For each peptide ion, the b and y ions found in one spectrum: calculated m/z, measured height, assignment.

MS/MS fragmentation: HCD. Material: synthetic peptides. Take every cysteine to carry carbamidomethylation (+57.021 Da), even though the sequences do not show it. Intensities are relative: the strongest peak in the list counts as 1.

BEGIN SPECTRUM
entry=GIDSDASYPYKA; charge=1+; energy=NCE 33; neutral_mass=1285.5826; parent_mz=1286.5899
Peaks
171.113[0.02] <b(2)>
218.150[0.42] <y(2)>
286.140[0.04] <b(3)>
373.172[0.03] <b(4)>
381.213[0.12] <y(3)>
478.266[1.00] <y(4)>
488.199[0.05] <b(5)>
559.236[0.05] <b(6)>
641.329[0.24] <y(5)>
646.268[0.09] <b(7)>
728.361[0.09] <y(6)>
799.398[0.12] <y(7)>
809.331[0.05] <b(8)>
906.384[0.01] <b(9)>
914.425[0.02] <y(8)>
1001.457[0.06] <y(9)>
1116.484[0.02] <y(10)>
END SPECTRUM

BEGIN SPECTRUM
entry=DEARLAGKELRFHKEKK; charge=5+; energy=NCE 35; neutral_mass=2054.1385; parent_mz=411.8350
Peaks
147.113[1.00] <y(1)>
236.611[0.21] <b(4)^2+>
245.077[0.60] <b(2)>
266.676[0.26] <y(4)^2+>
275.208[0.57] <y(2)>
293.153[0.02] <b(5)^2+>
316.114[0.01] <b(3)>
335.206[0.05] <y(5)^2+>
357.182[0.05] <b(7)^2+>
362.557[0.66] <y(8)^3+>
404.250[0.29] <y(3)>
405.572[0.17] <y(9)^3+>
408.740[0.04] <y(6)^2+>
448.270[0.17] <y(10)^3+>
467.277[0.75] <y(11)^3+>
472.215[0.23] <b(4)>
486.791[0.06] <y(7)^2+>
490.956[0.32] <y(12)^3+>
508.607[0.02] <b(13)^3+>
528.651[0.03] <y(13)^3+>
532.345[0.15] <y(4)>
543.333[0.35] <y(8)^2+>
585.299[0.05] <b(5)>
604.364[0.03] <y(15)^3+>
607.854[0.62] <y(9)^2+>
669.404[0.03] <y(5)>
671.901[0.10] <y(10)^2+>
700.412[0.15] <y(11)^2+>
735.931[0.04] <y(12)^2+>
END SPECTRUM

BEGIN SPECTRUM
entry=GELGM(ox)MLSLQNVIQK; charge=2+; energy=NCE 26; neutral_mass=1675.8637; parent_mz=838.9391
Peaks
147.113[0.15] <y(1)>
187.071[0.09] <b(2)>
275.171[0.22] <y(2)>
300.155[0.06] <b(3)>
357.177[0.07] <b(4)>
388.255[0.36] <y(3)>
487.324[0.09] <y(4)>
504.212[0.14] <b(5)>
587.337[0.02] <y(10)^2+>
601.367[0.20] <y(5)>
635.253[0.12] <b(6)>
660.854[0.05] <y(11)^2+>
689.365[0.07] <y(12)^2+>
729.425[0.28] <y(6)>
745.907[0.20] <y(13)^2+>
748.337[0.17] <b(7)>
810.428[0.06] <y(14)^2+>
835.369[0.06] <b(8)>
842.509[0.31] <y(7)>
929.541[1.00] <y(8)>
948.453[0.05] <b(9)>
1042.625[0.56] <y(9)>
1076.511[0.02] <b(10)>
1173.666[0.38] <y(10)>
1190.554[0.01] <b(11)>
1289.623[0.07] <b(12)>
1320.701[0.07] <y(11)>
1377.723[0.11] <y(12)>
1402.707[0.02] <b(13)>
END SPECTRUM

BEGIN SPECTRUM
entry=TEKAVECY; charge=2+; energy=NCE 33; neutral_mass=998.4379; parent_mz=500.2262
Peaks
182.081[1.00] <y(1)>
231.098[0.23] <b(2)>
329.674[0.08] <b(6)^2+>
342.112[0.43] <y(2)>
359.193[0.11] <b(3)>
430.230[0.32] <b(4)>
529.298[0.26] <b(5)>
658.341[0.34] <b(6)>
769.355[0.33] <y(6)>
818.371[0.16] <b(7)>
898.398[0.05] <y(7)>
END SPECTRUM

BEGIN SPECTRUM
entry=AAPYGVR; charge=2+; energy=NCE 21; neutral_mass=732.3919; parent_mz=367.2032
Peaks
143.081[0.06] <b(2)>
296.166[1.00] <y(5)^2+>
331.209[0.06] <y(3)>
331.685[0.02] <y(6)^2+>
494.272[0.07] <y(4)>
591.325[0.18] <y(5)>
END SPECTRUM